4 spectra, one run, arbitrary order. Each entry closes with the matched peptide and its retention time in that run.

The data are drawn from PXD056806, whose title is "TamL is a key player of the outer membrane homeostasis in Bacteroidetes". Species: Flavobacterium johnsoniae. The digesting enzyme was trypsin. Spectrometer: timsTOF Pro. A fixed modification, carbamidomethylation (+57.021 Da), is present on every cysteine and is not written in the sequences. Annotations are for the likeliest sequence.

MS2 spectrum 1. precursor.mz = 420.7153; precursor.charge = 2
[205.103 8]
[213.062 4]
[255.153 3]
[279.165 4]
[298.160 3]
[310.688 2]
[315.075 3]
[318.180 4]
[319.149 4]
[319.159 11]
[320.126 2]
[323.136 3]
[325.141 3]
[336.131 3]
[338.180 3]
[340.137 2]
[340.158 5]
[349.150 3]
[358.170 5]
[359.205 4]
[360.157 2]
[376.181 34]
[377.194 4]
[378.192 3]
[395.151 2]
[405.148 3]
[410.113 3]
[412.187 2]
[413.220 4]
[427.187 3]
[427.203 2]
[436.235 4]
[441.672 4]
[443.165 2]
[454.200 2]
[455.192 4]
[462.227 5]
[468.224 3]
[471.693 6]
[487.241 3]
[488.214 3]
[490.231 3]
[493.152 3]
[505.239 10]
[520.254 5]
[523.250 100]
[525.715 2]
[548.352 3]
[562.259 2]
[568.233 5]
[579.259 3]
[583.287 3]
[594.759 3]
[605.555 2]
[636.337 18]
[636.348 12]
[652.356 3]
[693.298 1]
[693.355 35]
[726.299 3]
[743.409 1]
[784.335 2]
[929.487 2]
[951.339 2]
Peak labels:
y3 +DGK: 319.159
y4 +G: 376.181
y5 +F: 523.250
y6 +I: 636.337
y7 +G: 693.355
b3 +FGI: 318.180
y4-H2O: 358.170
y5-H2O: 505.239
y7-H2O(2+): 338.180
Call: FGIFGDGK (confident, 99%)
RT: 55.4 min

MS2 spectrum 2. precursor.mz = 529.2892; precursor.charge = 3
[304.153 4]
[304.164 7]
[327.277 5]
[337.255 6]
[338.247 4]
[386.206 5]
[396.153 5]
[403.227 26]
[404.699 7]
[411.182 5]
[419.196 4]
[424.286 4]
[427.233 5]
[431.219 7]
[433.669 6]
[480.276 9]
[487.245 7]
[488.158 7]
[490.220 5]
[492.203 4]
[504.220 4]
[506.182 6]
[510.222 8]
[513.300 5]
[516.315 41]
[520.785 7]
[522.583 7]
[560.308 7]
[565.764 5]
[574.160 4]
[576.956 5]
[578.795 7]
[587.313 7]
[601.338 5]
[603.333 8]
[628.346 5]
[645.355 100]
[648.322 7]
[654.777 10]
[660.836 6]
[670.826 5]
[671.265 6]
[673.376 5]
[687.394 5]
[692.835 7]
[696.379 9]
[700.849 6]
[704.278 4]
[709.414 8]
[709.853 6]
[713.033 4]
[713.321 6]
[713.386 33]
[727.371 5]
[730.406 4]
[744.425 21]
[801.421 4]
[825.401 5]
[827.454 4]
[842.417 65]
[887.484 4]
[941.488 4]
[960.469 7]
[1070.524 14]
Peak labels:
y2 +ER: 304.164
y3 +V: 403.227
y4 +I: 516.315
y5 +E: 645.355
y6 +V: 744.425
b6: 713.386
b7 +E: 842.417
b8 +V: 941.488
b9 +E: 1070.524
y3-NH3: 386.206
b3-H2O: 337.255
b3-NH3: 338.247
b7-NH3: 825.401
a3: 327.277
internal-DNEE: 488.158
Call: KLIDNEEVEIVER (confident, 99%)
RT: 49.6 min

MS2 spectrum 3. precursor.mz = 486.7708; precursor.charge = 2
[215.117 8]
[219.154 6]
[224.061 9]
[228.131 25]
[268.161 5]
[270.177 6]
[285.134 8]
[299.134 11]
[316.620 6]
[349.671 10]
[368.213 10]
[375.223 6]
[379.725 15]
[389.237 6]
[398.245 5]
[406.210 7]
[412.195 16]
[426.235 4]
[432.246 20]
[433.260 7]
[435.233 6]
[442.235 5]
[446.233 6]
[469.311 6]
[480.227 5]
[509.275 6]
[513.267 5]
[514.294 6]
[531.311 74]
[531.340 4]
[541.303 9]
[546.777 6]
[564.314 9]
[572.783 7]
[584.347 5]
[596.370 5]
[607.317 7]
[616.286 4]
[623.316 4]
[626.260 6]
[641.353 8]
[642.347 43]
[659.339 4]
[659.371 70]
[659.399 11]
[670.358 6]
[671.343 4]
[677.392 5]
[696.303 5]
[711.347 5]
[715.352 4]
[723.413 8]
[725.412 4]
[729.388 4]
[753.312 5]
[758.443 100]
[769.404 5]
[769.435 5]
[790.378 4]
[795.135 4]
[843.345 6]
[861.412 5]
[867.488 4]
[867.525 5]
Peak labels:
y3 +LDK: 375.223
y4 +G: 432.246
y5 +V: 531.311
y6 +Q: 659.371
y7 +V: 758.443
y7(2+): 379.725
b4: 442.235
b5 +V: 541.303
y5-NH3: 514.294
y6-H2O: 641.353
y6-NH3: 642.347
Call: DVVQVGLDK (confident, 99%)
RT: 37.9 min

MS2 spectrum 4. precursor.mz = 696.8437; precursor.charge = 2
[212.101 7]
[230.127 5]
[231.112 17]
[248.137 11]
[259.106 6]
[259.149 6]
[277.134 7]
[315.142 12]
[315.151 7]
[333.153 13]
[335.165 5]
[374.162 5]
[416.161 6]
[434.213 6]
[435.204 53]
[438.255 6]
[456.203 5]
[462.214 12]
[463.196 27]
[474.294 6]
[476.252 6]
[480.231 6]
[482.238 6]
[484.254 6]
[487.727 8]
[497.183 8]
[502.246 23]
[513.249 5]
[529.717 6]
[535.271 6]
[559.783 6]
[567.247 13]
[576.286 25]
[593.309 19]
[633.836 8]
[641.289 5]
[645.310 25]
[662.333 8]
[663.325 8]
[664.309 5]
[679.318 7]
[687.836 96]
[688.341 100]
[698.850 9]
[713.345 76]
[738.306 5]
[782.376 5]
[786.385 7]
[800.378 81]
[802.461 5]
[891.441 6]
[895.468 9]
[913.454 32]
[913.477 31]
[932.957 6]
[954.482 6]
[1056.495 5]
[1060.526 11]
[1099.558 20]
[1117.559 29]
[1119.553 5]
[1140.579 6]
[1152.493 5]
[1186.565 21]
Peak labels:
y4: 502.246
y6 +PN: 713.345
y7 +S: 800.378
y8 +L: 913.454
y9 +F: 1060.526
y10 +G: 1117.559
b3 +QFG: 333.153
b4 +F: 480.231
b5 +L: 593.309
b8 +SPN: 891.441
y7-H2O: 782.376
y8-H2O: 895.468
y10-H2O: 1099.558
b2-NH3: 259.106
b3-H2O: 315.142
b4-H2O: 462.214
b4-NH3: 463.196
b5-NH3: 576.286
b6-H2O: 662.333
b6-NH3: 663.325
a2: 248.137
p-H2O(2+): 687.836
p-NH3(2+): 688.341
internal-PN: 212.101
Call: QFGFLSPNPEEK (confident, 99%)
RT: 60.6 min